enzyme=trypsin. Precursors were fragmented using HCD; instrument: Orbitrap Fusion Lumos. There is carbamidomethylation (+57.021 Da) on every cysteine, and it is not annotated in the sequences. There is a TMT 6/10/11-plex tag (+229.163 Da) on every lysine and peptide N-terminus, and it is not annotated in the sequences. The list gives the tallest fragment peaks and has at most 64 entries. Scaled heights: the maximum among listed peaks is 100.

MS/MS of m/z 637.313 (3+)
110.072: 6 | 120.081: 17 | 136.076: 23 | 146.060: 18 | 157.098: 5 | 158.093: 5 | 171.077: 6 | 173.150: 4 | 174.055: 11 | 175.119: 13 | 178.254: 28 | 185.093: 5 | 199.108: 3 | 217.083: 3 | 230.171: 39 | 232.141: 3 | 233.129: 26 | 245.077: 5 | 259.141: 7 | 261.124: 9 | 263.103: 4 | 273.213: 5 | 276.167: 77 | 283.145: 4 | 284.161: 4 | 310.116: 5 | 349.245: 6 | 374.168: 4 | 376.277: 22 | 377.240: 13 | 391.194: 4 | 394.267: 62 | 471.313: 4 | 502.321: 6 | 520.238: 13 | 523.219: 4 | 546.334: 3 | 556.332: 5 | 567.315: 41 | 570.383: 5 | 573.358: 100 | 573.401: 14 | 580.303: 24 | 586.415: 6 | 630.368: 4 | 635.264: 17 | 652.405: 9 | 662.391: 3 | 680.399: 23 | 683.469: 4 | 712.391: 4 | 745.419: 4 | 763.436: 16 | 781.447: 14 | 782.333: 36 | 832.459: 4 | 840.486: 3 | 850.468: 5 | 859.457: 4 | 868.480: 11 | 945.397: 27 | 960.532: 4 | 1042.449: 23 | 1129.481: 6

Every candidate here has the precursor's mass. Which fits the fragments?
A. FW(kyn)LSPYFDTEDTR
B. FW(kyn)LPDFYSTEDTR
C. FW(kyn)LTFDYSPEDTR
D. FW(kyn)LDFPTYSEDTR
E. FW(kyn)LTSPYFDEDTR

Option: E; peptide: FW(kyn)LTSPYFDEDTR. Number of matched b and y ions: 7 for A, 7 for B, 9 for C, 7 for D and 14 for E.

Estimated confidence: 90%
What each peak is:
imm. F	120.081
imm. Y	136.076
int. SP-CO	157.098
y1-NH3	158.093
y1	175.119
int. SP	185.093
int. DT	217.083
cleaved tag	230.171
int. PY-CO	233.129
int. DE	245.077
y2-NH3	259.141
int. PY	261.124
int. FD	263.103
y2	276.167
a1	349.245
y3-NH3	374.168
b1	377.240
y3	391.194
y4	520.238
int. PYFD	523.219
b2	567.315
y5	635.264
a3	652.405
b3-H2O	662.391
b3	680.399
b4-H2O	763.436
b4	781.447
y6	782.333
a5	840.486
b5-H2O	850.468
b5	868.480
y7	945.397
y8	1042.449
y9	1129.481